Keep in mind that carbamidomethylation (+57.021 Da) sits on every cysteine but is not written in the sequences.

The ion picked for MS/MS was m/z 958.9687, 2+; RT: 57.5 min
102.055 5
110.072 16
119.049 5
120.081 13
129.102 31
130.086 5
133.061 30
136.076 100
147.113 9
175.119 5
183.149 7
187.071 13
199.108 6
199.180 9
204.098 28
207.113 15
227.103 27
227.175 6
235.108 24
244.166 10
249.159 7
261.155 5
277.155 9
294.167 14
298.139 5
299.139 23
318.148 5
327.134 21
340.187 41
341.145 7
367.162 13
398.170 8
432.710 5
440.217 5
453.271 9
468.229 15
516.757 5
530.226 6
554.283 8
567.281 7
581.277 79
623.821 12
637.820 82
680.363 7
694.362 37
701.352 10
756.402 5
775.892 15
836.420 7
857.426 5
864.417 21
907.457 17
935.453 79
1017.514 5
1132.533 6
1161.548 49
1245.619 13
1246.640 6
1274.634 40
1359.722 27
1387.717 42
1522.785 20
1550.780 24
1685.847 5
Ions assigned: immonium Y = 136.076, b10(2+) = 637.820, b9(2+) = 581.277, b7 = 935.453, b9 = 1161.548, b11 = 1387.717, internal PEL = 340.187, b10 = 1274.634, b11(2+) = 694.362, y1 = 133.061, y2 = 204.098, a11 = 1359.722, internal PE = 227.103, b12 = 1550.780, internal YA = 235.108, internal YY-CO = 299.139, internal YY = 327.134, b6 = 864.417, a12 = 1522.785, a7 = 907.457, immonium H = 110.072, internal YA-CO = 207.113, b7(2+) = 468.229, b12(2+) = 775.892, b2 = 294.167, y3 = 367.162, y2-NH3 = 187.071, immonium F = 120.081, b5 = 701.352, internal LL-CO = 199.180, internal PELL = 453.271, internal LY = 277.155, b4 = 554.283, internal YYA = 398.170, internal LY-CO = 249.159, a6 = 836.420, internal PE-CO = 199.108, y4 = 530.226, a10 = 1246.640, internal LL = 227.175, b8(2+) = 516.757, internal APE = 298.139, internal LYY = 440.217, immonium E = 102.055, b13(2+) = 857.426
Leading candidate: RHPYFYAPELLYYAN
Estimated probability: 99%
Modified residues: none | Mass error: -1.5 ppm | Backbone bonds with an ion: 12 of 14 | Organism: Bos taurus | Termini: one end was not made by the enzyme | Order not shown by the fragments: R1-H2, P3-Y4

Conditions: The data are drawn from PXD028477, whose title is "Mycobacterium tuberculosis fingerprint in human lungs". Organisms in this study: Homo sapiens and Mycobacterium tuberculosis H37Rv. Experimental condition: material: exhaled breath condensate; extract: total protein, trypsin digest. Proteolytic enzyme: trypsin. Spectra from Q Exactive HF-X.